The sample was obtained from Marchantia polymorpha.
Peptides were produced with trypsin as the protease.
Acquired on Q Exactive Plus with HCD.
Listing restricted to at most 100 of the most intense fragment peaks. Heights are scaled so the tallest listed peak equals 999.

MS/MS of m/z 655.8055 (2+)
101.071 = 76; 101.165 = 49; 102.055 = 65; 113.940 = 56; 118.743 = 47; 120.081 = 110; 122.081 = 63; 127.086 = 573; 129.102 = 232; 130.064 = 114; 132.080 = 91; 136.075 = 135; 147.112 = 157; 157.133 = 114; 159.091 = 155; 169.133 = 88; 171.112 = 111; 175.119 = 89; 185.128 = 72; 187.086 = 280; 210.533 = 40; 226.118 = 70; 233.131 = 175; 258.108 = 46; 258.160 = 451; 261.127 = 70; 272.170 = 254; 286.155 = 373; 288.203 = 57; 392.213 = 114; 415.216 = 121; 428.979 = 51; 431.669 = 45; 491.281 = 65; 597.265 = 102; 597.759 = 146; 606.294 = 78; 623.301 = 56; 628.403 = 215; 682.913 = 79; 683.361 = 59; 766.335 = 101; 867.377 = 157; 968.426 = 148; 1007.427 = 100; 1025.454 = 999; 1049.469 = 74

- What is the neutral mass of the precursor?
  Subtract 1.00728 from the m/z and multiply the result by 2: 1309.596 Da.

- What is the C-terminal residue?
  Lysine (K).

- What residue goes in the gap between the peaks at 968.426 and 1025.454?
  Between the peaks lies a gap of 57.028, matching glycine (G), for which the residue mass is 57.021.

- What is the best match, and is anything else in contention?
  1) VWGTTC(+57.02)DVSSAK, 99%

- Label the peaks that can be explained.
  y1 147.112
y4 392.213
y5 491.281
y7 766.335
y8 867.377
y9 968.426
y10 1025.454
b2 286.155
y1-H2O 129.102
y11-H2O(2+) 597.265
y11-NH3(2+) 597.759
a2 258.160
imm(W) 159.091

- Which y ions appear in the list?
  y1, y4, y5, y7, y8, y9 and y10.

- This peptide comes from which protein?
  chlorophyll(ide) b reductase (Mp_4g15720, A0AAF6BAA3), residues 148 to 159 (other genes whose proteins hold it: 1).

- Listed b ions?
  b2.